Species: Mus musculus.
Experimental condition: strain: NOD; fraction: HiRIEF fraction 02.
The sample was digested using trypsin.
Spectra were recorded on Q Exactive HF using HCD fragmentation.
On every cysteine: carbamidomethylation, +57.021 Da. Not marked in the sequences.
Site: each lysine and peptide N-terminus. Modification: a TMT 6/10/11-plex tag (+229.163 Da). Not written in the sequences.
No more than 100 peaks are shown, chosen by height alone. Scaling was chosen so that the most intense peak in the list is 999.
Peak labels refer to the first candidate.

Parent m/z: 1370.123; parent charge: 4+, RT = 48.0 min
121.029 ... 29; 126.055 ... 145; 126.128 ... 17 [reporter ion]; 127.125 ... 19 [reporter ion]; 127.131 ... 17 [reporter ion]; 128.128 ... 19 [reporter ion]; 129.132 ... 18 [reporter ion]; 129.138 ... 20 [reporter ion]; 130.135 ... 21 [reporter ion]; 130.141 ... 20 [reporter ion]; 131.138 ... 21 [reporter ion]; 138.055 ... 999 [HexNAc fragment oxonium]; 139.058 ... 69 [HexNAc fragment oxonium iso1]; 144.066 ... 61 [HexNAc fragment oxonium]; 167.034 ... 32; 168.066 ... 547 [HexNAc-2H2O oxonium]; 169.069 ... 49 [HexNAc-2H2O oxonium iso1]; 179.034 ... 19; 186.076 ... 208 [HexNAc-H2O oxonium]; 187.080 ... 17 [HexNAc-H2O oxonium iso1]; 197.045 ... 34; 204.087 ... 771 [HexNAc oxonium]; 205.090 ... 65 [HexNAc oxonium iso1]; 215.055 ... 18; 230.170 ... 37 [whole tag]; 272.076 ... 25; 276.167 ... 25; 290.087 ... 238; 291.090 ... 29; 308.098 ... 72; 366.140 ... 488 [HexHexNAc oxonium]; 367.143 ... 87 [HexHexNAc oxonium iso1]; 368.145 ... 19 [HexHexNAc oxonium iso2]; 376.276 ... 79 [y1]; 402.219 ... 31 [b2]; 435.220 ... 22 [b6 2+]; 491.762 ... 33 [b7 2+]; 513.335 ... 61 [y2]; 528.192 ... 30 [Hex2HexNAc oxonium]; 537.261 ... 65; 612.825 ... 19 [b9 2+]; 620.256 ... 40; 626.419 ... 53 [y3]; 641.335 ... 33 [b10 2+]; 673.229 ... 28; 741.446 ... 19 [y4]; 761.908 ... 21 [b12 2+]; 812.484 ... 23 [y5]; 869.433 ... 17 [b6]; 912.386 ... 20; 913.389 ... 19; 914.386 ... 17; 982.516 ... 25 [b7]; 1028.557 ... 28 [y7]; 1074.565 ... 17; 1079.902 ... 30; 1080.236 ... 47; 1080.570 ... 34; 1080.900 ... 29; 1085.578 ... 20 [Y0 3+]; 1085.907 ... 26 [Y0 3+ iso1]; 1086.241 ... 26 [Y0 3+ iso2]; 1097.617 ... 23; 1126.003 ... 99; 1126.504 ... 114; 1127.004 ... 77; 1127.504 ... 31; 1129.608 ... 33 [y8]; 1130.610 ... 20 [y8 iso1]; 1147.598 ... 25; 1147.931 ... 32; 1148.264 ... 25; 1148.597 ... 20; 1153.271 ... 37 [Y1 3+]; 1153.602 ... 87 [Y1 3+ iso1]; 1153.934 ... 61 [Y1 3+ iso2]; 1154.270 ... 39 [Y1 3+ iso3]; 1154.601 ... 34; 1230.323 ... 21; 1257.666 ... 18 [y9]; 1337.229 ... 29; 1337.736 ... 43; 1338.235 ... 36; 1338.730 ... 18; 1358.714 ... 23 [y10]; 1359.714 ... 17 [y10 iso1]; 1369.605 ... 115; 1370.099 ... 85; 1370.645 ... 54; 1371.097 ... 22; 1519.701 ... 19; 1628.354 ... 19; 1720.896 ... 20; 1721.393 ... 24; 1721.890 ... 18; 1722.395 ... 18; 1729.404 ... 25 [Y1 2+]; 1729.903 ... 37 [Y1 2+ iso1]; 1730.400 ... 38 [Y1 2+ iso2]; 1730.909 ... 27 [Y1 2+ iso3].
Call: GDTHTQILEGLQFNLTQTSEADIHK, glycosylated (about 2223 Da of glycan, composition uncertain)
Certainty: good
Other candidates: none in contention